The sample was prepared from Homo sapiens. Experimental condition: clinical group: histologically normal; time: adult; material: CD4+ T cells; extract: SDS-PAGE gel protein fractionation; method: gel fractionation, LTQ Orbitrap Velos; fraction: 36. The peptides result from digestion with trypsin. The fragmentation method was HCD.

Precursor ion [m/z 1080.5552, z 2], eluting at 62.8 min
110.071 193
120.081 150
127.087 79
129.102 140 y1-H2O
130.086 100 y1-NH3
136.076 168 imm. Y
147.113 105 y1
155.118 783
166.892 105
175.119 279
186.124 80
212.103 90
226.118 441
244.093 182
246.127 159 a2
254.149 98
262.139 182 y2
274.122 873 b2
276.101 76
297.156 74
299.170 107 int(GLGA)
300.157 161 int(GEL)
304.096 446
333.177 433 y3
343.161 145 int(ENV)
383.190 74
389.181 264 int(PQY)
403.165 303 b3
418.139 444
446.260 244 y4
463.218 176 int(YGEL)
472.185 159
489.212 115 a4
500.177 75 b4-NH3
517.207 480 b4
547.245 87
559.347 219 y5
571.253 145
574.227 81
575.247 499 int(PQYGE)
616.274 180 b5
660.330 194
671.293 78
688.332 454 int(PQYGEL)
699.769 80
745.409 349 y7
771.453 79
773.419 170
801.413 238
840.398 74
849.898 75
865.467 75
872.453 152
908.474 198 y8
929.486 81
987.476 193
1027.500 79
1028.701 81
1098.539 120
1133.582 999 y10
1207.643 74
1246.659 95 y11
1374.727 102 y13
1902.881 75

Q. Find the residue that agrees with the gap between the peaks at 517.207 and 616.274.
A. For a gap of 99.067, the match is valine (V), with residue mass 99.068.

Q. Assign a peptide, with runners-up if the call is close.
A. (carb)-VMENVGLGALPQYGELLADK (prob. 99%)

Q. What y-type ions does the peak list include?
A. y1, y2, y3, y4, y5, y7, y8, y10, y11 and y13.